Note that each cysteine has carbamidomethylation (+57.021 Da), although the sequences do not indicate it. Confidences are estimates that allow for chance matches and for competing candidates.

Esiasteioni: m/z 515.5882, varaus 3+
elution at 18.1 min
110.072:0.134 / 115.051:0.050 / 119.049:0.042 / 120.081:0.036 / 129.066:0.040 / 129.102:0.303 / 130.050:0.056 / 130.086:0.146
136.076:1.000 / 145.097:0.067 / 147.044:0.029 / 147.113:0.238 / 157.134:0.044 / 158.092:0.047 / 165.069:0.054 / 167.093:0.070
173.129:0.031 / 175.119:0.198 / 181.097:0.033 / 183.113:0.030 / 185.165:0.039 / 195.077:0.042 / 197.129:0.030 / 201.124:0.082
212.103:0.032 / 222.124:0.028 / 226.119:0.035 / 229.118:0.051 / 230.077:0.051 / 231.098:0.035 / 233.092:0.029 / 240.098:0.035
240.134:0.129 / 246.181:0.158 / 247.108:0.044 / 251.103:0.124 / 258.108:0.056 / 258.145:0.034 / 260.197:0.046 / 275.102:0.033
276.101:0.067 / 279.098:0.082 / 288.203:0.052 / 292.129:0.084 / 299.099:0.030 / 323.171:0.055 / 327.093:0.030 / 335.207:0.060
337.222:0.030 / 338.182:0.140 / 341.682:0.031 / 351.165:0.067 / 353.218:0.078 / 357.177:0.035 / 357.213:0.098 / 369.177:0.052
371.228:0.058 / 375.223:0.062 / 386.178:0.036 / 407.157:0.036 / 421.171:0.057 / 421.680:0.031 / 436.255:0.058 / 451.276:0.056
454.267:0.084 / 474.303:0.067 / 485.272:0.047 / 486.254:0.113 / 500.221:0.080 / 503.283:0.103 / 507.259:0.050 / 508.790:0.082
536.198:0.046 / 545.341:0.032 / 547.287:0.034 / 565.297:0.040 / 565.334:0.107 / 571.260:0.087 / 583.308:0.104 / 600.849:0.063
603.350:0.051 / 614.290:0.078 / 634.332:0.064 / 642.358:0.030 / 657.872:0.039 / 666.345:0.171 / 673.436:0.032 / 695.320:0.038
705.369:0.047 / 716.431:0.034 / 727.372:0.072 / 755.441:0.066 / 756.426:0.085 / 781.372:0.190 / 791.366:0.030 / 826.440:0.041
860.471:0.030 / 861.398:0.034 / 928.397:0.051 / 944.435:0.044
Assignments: 129.102 is y1-H2O+, 130.086 is y1-NH3+, 136.076 is Y immonium, 147.113 is y1+, 240.134 is b2-H2O+, 246.181 is y2+, 258.145 is b2+, 353.218 is b3-H2O+, 357.177 is int(QEV), 357.213 is y3-H2O+, 371.228 is b3+, 375.223 is y3+, 407.157 is int(DYQ), 421.171 is int(YQE), 454.267 is b4-H2O+, 485.272 is y4-H2O+, 486.254 is y4-NH3+, 503.283 is y4+, 536.198 is int(DYQE), 583.308 is b5-H2O+, 666.345 is y5+, 781.372 is y6+, 861.398 is b7-H2O+, 944.435 is y7+
Peptide call: EKLTEYDYQEVK (very strong)
Bond coverage: 9 of 11 | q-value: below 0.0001 | Source protein: Threonine--tRNA ligase (thrS, B6EN34) | Species: Aliivibrio salmonicida | Order not fixed by the main ion series: E1-K2, T4-E5
Probably co-isolated: RGGDNALDLDKEIK [z=3] - 260.197 is y2+, 386.178 is b4+, 500.221 is b5+, 571.260 is b6+, 860.471 is y7+

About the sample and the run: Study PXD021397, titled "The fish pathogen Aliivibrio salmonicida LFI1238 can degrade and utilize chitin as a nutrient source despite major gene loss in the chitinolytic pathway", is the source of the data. Source organism: Aliivibrio salmonicida LFI1238. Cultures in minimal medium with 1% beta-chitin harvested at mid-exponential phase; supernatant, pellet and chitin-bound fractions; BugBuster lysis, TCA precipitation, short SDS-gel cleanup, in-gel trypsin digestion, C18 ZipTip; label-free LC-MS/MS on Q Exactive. The sample: strain: LFI1238; medium: minimal medium with 1% beta-chitin as sole carbon source; time: mid-exponential phase. The protein sample was treated with trypsin for digestion. Instrument: Q Exactive, HCD.